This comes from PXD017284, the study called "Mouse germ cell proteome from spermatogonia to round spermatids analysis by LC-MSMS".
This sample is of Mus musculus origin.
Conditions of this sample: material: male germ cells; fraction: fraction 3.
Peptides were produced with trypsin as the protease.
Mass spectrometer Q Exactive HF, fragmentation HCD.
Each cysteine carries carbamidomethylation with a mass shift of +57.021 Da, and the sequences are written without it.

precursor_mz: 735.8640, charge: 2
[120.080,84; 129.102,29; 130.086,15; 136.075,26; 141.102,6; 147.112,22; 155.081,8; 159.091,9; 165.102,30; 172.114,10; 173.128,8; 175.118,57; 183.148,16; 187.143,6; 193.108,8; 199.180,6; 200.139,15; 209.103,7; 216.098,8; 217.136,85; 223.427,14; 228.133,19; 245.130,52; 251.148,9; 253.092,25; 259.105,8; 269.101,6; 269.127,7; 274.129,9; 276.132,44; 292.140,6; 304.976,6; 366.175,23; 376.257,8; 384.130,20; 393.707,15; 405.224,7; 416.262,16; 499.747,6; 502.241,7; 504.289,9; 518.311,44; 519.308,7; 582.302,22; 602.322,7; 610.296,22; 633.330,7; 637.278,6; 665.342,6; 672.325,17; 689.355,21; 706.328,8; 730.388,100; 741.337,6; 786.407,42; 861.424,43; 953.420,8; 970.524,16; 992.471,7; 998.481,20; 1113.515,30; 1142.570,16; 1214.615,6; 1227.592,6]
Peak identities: y1 (175.12) | y4 (518.31) | y5 (633.33) | y6 (730.39) | y7 (861.42) | y8 (998.48) | y8++ (499.75) | y9 (1113.52) | b2 (245.13) | b5 (610.30) | b6 (741.34) | b8 (953.42) | a2 (217.14) | a5 (582.30) | int. IDH (366.18) | int. DHM (384.13)
Matches:
* MLIDHMPDVMIR (very strong, 99%)
Modified residues: none; Error: -4.0 ppm; Backbone bonds with an ion: 8 of 11; Protein: Diacylglycerol lipase-beta (Daglb, Q91WC9); Position in protein: 634-645; Species: Mus musculus; Residues the ladder does not order: M1-L2, V9-I11